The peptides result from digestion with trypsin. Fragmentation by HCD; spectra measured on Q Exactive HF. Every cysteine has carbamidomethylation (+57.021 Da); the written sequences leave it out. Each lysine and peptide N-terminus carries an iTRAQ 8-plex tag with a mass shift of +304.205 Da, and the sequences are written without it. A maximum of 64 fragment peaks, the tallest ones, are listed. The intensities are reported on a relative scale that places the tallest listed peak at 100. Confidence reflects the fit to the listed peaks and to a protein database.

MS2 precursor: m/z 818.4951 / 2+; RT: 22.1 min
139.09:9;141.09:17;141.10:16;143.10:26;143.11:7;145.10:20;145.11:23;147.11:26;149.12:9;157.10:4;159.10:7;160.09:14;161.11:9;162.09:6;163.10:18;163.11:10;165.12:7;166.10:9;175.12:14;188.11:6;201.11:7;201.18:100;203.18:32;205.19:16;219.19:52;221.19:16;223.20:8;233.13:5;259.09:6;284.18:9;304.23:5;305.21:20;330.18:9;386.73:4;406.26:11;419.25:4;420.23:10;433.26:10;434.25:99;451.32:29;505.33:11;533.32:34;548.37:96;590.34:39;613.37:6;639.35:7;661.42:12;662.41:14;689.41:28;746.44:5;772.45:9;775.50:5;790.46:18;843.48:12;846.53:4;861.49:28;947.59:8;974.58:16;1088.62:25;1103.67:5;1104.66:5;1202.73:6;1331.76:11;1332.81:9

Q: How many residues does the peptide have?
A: Length: 10 residues.

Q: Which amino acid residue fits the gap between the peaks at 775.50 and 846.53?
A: gap=71.03; residue=alanine (A); residue mass=71.04

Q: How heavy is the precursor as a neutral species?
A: 1634.976 Da; that is (m/z − 1.00728) times 2.

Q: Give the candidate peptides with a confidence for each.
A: EVGVTALNPK
ID confidence: 99%

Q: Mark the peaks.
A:
mz,ion
451.32,y1 +K
548.37,y2 +P
662.41,y3 +N
775.50,y4 +L
846.53,y5 +A
947.59,y6 +T
1103.67,y8 +GV
1202.73,y9 +V
434.25,b1 +E
533.32,b2 +V
590.34,b3 +G
689.41,b4 +V
790.46,b5 +T
861.49,b6 +A
974.58,b7 +L
1088.62,b8 +N
772.45,b5-H2O
843.48,b6-H2O
406.26,a1
505.33,a2
661.42,a4
157.10,int(VG)
305.21,intact tag